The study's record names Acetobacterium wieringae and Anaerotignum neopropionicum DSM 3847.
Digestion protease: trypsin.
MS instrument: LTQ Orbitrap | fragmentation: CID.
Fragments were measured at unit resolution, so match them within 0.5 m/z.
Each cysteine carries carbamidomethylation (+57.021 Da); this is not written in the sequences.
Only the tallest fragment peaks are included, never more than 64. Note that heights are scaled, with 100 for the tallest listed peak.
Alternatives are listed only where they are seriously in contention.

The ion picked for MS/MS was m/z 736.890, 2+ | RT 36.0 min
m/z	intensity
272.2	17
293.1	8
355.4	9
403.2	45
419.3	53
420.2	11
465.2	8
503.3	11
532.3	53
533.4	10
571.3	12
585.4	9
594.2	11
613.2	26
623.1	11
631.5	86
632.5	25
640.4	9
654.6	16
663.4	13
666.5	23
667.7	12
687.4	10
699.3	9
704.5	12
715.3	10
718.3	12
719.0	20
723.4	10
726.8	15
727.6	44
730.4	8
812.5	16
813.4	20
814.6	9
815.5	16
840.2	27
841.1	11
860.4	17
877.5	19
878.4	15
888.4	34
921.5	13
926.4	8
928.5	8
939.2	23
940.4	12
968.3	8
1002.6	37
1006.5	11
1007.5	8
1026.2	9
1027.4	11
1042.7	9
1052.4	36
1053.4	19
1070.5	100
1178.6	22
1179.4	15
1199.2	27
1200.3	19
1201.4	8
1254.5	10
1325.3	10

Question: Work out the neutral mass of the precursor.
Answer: Multiplying (m/z − 1.00728) by 2 gives a neutral mass of 1471.765 Da.

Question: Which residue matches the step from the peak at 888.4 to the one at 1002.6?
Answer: That is a gap of 114.2, so it matches asparagine (N) (residue mass 114.0).

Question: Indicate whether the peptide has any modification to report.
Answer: No, nothing to report.

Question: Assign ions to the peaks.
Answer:
403.2 y4
613.2 y6 +PL
888.4 y8 +FK
1002.6 y9 +N
585.4 b5
860.4 b7 +FK
1070.5 b9 +PL
1254.5 b11 +PS
723.4 y7-18
715.3 b6-17
727.6 precursor-18^2+

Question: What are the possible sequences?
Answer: LDELNFKPLPSAE
P(correct): 0.99
Close rivals: none found

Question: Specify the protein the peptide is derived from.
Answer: Ribosome maturation factor RimP (rimP, A0A1F2PES1, Acetobacterium wieringae), residues 151 to 163.

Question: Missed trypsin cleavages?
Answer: No site was missed.

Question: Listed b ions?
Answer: b5, b7, b9 and b11.